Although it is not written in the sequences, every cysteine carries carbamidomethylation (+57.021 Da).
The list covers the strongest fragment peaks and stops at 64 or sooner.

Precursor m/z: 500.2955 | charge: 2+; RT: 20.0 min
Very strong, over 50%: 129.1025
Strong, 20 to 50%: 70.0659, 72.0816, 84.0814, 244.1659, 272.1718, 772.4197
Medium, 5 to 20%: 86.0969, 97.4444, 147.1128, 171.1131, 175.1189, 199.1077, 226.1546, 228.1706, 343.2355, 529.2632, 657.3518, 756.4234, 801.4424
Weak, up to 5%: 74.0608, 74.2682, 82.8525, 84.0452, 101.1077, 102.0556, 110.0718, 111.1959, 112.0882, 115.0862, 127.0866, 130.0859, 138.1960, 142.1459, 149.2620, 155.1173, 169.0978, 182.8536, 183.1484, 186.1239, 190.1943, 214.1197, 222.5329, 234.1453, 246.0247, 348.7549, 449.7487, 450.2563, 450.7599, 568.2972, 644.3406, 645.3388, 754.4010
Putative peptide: VKGKEDVPK, 0.99
Elemental formula: C44H78N12O14
Monoisotopic mass: 998.5760 Da
Share of listed intensity explained: 65%
Cleavages seen: 5 of 8
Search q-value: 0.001
Measured neutral mass: 998.576 Da
Residues whose order the peaks leave open: G3-D6
Assigned peaks:
70.07	P immonium
72.08	V immonium
84.05	E-H2O immonium
84.08	K-NH3 immonium
101.11	K immonium
102.06	E immonium
129.10	y1-H2O
130.09	y1-NH3
147.11	y1
226.15	y2-H2O
228.17	b2
244.17	y2
343.24	y3
450.76	y8(2+)
657.35	b6
754.40	y7-H2O
756.42	b7
772.42	y7

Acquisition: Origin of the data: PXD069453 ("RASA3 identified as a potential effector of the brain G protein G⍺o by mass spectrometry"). The specimen is from Mus musculus. Sample conditions: material: whole brain lysate immunoprecipitate; treatment: control IgG IP; extract: gel plug in-gel tryptic digest. For digestion, trypsin was used. Tandem mass spectra were obtained on Q Exactive Plus by means of HCD fragmentation.